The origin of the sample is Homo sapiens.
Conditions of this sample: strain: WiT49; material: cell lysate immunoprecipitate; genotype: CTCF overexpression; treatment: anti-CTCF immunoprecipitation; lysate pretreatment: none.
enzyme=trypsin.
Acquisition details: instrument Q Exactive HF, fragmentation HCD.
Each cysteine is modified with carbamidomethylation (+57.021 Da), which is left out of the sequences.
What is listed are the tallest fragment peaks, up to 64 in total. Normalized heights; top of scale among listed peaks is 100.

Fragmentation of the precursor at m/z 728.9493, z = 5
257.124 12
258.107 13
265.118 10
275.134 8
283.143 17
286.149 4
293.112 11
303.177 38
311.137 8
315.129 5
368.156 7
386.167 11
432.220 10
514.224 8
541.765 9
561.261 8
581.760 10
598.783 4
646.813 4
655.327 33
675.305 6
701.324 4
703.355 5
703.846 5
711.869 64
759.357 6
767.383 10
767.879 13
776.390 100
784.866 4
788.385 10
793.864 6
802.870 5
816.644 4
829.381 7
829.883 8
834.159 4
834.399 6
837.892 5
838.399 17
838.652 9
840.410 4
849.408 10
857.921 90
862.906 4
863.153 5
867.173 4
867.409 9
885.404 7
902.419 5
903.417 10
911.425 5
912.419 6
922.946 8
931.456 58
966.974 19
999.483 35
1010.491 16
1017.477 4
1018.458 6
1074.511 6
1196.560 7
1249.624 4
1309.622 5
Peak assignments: nothing assigned
Suggested sequence: no reliable match
Neutral mass: 3639.710 Da